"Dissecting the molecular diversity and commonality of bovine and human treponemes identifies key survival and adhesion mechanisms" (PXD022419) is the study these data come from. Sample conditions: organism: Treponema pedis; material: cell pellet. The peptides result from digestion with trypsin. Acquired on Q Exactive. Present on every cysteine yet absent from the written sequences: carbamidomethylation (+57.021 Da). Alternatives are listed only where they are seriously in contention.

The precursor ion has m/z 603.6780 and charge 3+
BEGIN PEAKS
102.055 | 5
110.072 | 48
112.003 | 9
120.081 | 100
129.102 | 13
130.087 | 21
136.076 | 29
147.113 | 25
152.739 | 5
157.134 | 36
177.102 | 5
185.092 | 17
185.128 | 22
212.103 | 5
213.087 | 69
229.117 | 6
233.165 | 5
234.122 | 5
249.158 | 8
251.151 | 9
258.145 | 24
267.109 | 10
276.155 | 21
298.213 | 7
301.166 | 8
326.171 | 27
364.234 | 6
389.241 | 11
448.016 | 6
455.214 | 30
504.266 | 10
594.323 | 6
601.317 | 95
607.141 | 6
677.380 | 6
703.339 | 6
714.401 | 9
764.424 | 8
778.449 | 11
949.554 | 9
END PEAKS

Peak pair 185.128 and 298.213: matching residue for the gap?
The match is leucine or isoleucine (L/I): gap 113.085, residue mass 113.084.

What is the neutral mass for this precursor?
That works out to 1808.012 Da: (m/z − 1.00728) × 3.

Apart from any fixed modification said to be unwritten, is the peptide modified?
No, none to report.

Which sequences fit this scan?
ALILHETLGFLPDIEK
Assignment confidence: near certain, 99%

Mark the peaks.
102.055 = immonium E, 110.072 = immonium H, 120.081 = immonium F, 129.102 = y1-H2O, 130.087 = y1-NH3, 147.113 = y1, 157.134 = a2, 185.092 = PD-CO internal, 185.128 = b2, 213.087 = PD internal, 229.117 = DI internal, 251.151 = LH internal, 258.145 = y2-H2O, 267.109 = HE internal, 276.155 = y2, 298.213 = b3, 301.166 = y5(2+), 326.171 = LPD internal, 364.234 = ILH internal, 389.241 = y3, 455.214 = PDIE internal, 504.266 = y4, 601.317 = y5, 714.401 = y6, 778.449 = b7